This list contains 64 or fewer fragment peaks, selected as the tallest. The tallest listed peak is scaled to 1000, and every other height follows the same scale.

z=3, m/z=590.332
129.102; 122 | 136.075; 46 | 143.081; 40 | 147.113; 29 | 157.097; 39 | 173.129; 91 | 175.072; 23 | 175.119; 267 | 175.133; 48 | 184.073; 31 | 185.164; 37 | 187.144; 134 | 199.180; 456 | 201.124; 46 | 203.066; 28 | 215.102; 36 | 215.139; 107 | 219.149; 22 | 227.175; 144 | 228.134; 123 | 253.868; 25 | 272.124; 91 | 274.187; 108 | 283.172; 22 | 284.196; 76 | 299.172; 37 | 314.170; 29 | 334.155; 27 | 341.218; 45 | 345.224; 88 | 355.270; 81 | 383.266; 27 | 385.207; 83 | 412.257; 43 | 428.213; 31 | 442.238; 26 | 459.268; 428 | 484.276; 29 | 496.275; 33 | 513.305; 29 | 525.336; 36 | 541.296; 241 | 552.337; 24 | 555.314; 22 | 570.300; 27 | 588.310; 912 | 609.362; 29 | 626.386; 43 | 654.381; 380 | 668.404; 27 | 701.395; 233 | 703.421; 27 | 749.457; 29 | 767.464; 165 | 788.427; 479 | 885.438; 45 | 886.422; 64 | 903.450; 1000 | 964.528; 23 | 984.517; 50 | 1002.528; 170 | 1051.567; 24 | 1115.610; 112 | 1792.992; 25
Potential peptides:
1. LIGVAAELVDSLENAVR 0.99
Elemental formula: C77H133N21O26 | Monoisotopic mass: 1767.9731 Da | Intensity explained: 85% | Cleavages seen: 14 of 16 | Protein match: LisH domain-containing protein ARMC9 (NEMVEDRAFT_v1g101157, A7S1S2) | Position in protein: 184-200 | Protein's organism: Nematostella vectensis | Measured neutral mass: 1767.974 Da | Residues the ladder does not order: none
Assignments: 175.119 = y1; 274.187 = y2; 345.224 = y3; 459.268 = y4; 588.310 = y5; 701.395 = y6; 788.427 = y7; 903.450 = y8; 1002.528 = y9; 1115.610 = y10; 227.175 = b2; 284.196 = b3; 383.266 = b4; 525.336 = b6; 654.381 = b7; 767.464 = b8; 442.238 = y4-NH3; 570.300 = y5-H2O; 885.438 = y8-H2O; 886.422 = y8-NH3; 984.517 = y9-H2O; 749.457 = b8-H2O; 199.180 = a2; 355.270 = a4; 626.386 = a7; 129.102 = int(GV-CO); 143.081 = int(AA); 157.097 = int(GV); 173.129 = int(SL-CO); 175.072 = int(DS-CO); 201.124 = int(SL); 203.066 = int(DS); 215.102 = int(VD); 228.134 = int(GVA); 272.124 = int(AAE); 299.172 = int(GVAA); 314.170 = int(AEL); 341.218 = int(IGVA); 385.207 = int(AAEL); 428.213 = int(LENA)

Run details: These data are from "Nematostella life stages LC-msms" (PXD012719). Organism of origin: Nematostella vectensis. Protease for the digest: trypsin. Mass spectrometer: Q Exactive. Multiply charged fragments may be listed at their singly charged m/z, since the data were charge-deconvoluted.